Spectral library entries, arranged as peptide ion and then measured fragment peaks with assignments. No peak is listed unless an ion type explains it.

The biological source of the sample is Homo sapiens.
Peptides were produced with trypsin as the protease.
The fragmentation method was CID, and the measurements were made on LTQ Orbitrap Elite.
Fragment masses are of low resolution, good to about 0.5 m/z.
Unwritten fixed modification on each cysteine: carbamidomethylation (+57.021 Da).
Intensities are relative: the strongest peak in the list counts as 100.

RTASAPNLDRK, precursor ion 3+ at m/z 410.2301
[129.06,9] (a1 or y1-18)
[303.19,16] (y2)
[371.92,100] (y6^2+)
[418.26,7] (y3)
[487.34,61] (b5)
[488.26,16] (b5 M+1)
[531.29,13] (y4)
[645.43,11] (y5)
[698.44,6] (b7)
Assignment confidence: 0.98

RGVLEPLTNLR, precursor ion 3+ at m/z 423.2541
[278.20,12] (b5^2+)
[313.18,8] (b3)
[326.85,20] (b6^2+)
[348.32,73] (y6-18^2+)
[357.27,100] (y6^2+)
[383.25,30] (b7^2+)
[426.29,12] (b4)
[503.33,39] (y4)
[504.29,18] (y4 M+1)
[555.36,51] (b5)
[652.51,5] (b6)
[713.39,6] (y6)
Assignment confidence: 0.99